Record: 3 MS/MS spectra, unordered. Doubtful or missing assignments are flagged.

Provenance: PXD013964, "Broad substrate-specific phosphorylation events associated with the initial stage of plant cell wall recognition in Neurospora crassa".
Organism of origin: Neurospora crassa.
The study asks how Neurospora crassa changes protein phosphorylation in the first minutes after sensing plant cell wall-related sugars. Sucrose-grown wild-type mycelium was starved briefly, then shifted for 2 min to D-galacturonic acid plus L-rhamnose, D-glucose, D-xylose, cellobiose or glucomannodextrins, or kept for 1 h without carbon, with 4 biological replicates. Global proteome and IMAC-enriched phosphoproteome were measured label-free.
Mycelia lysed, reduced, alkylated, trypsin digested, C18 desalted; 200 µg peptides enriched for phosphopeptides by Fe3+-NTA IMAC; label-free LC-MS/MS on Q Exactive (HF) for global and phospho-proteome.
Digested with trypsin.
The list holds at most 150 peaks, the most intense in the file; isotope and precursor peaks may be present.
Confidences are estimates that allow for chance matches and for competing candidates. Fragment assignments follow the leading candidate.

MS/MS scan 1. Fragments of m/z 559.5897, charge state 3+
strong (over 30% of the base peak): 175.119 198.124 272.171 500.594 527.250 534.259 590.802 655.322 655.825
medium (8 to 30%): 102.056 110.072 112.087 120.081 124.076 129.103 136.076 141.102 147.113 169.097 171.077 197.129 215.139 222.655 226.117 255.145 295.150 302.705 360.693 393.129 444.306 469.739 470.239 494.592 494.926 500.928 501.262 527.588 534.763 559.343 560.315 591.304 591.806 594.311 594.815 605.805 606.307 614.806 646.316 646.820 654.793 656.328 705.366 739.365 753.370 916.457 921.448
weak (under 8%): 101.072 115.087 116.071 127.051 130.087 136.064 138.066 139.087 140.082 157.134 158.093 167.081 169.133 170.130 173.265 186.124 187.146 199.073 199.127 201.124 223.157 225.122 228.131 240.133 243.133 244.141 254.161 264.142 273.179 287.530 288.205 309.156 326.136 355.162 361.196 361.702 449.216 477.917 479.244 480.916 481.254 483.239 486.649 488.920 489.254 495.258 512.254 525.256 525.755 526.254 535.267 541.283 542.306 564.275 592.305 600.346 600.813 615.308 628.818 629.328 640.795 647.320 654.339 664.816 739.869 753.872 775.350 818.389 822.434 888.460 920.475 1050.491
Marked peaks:
y_1	175.12
y_2	288.21
y_3	444.31
y_3(2+)	222.66
y_5(2+)	361.70
y_7(2+)	469.74
y_8(2+)	534.26
y_9(2+)	590.80
y_10(2+)	655.32
y_11(3+)	470.24
y_1-17	158.09
y_4-17	542.31
y_5-17	705.37
y_7-17	921.45
y_8-17	1050.49
y_8-18(2+)	525.26
y_10-18(2+)	646.32
y_12-98(2+)	739.37
b_2-98	171.08
E immonium	102.06
R-17 immonium	112.09
Y immonium	136.08
y_3(2+) 13C	223.16
y_8-18(2+) 13C	525.76
y_8-18(2+) 13C2	526.25
y_8(2+) 13C	534.76
y_8(2+) 13C2	535.27
y_9(2+) 13C	591.30
y_9(2+) 13C2	591.81
y_9(2+) 13C3	592.31
y_10-18(2+) 13C	646.82
y_10-18(2+) 13C2	647.32
y_10(2+) 13C	655.83
y_10(2+) 13C2	656.33
y_12-98(2+) 13C	739.87
Likeliest peptide: TS(ph)VEIESEYDRLR (prob. 0.95)
Formula: C67H110N19O29P
Precursor mass error: +1.1 ppm
Bond coverage: 9 of 12
Precursor neutral mass: 1675.747 Da

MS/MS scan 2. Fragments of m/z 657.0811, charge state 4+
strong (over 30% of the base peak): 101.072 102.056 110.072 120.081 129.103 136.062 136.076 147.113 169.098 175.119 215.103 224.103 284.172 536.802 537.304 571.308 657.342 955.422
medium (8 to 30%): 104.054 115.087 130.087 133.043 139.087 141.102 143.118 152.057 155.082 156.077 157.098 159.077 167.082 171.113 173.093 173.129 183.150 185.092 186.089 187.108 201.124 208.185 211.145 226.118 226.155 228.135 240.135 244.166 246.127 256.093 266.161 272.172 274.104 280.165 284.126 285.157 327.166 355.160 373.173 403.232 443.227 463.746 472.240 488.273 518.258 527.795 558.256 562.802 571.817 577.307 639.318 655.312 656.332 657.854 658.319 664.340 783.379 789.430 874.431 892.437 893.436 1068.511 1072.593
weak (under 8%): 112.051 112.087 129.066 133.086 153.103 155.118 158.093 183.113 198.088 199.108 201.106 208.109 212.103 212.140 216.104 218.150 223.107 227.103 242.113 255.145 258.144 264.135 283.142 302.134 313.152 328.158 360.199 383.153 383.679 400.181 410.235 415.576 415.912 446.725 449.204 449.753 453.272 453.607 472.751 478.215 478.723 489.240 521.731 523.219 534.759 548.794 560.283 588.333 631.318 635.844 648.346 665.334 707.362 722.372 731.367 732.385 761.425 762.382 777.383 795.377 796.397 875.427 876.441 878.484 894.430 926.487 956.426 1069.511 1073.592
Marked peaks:
y_1	175.12
y_2	272.17
y_5	577.31
y_6	664.34
y_7	795.38
y_8	892.44
y_8(2+)	446.73
y_1-17	158.09
y_2-17	255.15
y_5-17	560.28
y_7-18	777.38
y_8-18	874.43
b_2-17	226.12
Q immonium	101.07
M immonium	104.05
R-17 immonium	112.09
F immonium	120.08
y_8-18 13C	875.43
y_8 13C	893.44
Likeliest peptide: KNKAPQGLSISS(ph)PIMTPMSGTFPR (prob. 0.20); else KNKAPQGLSISSPIMT(ph)PMSGTFPR (prob. 0.15); else KNKAPQGLS(ph)ISSPIMTPMSGTFPR (prob. 0.15); else KNKAPQGLSIS(ph)SPIMTPMSGTFPR (prob. 0.10); else none of these (prob. 0.40)
Precursor neutral mass: 2624.295 Da

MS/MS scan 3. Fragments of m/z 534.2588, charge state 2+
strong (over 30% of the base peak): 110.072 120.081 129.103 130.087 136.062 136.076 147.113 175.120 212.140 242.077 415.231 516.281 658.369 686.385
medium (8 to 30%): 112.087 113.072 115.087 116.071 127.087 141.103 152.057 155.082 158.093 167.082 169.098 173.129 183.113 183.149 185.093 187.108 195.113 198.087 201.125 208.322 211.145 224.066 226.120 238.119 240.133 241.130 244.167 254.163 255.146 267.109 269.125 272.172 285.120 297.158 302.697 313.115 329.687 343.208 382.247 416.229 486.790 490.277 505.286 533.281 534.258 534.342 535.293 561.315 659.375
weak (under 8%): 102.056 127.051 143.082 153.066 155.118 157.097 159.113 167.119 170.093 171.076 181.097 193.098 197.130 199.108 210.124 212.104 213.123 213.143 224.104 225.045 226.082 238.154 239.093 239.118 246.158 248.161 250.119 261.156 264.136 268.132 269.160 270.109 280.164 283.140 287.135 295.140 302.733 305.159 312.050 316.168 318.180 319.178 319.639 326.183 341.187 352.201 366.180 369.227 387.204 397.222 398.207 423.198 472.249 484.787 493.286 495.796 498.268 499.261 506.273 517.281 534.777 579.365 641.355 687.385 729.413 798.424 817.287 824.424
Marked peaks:
y_1	147.11
y_2	261.16
y_3	318.18
y_4	415.23
y_5	516.28
y_7	686.39
y_1-18	129.10
y_1-17	130.09
y_4-18	397.22
y_4-17	398.21
y_5-18	498.27
b_2-98	171.08
b_4-98	341.19
prec(2+)	534.26
y_5 13C	517.28
y_7 13C	687.39
Likeliest peptide: TS(ph)LGITPGNK (prob. 0.80); else T(ph)SLGITPGNK (prob. 0.10)
Precursor neutral mass: 1066.503 Da